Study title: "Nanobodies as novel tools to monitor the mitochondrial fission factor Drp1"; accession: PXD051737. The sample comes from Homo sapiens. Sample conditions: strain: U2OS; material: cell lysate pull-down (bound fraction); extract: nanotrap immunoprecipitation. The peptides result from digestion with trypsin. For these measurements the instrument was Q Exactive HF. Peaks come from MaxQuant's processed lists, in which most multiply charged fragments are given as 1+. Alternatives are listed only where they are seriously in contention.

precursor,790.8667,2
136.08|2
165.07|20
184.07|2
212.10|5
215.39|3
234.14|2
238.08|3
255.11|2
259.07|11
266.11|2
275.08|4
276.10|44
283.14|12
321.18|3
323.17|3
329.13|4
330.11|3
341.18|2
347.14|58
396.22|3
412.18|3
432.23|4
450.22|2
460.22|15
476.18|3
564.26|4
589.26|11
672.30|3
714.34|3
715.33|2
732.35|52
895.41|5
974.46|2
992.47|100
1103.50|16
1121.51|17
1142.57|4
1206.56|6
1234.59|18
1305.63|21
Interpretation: M(+15.99)QALEPYPANESSK
Assignment confidence: confident, 99%
Alternatives: none close
Chemical formula: C67H105N17O25S
Monoisotopic mass: 1579.7188 Da
Precursor error: +0.0 ppm
Explained intensity: 89%
Protein: mRNA cap guanine-N(7) methyltransferase (RNMT, O43148)
Residues: 415-428
Species: Homo sapiens
Residues whose order the peaks leave open: M1-Q2, P8-A9, S13-K14
Peak annotations: 234.14 [y2], 321.18 [y3], 450.22 [y4], 564.26 [y5], 732.35 [y7], 895.41 [y8], 992.47 [y9], 1121.51 [y10], 1234.59 [y11], 1305.63 [y12], 276.10 [b2], 347.14 [b3], 460.22 [b4], 589.26 [b5], 714.34 [y7-18], 715.33 [y7-17], 974.46 [y9-18], 1103.50 [y10-18], 212.10 [b2-64], 259.07 [b2-17], 283.14 [b3-64], 329.13 [b3-18], 330.11 [b3-17], 396.22 [b4-64], 432.23 [a4], 412.18 [int. PANE], 672.30 [int. PYPANE], 136.08 [immonium Y]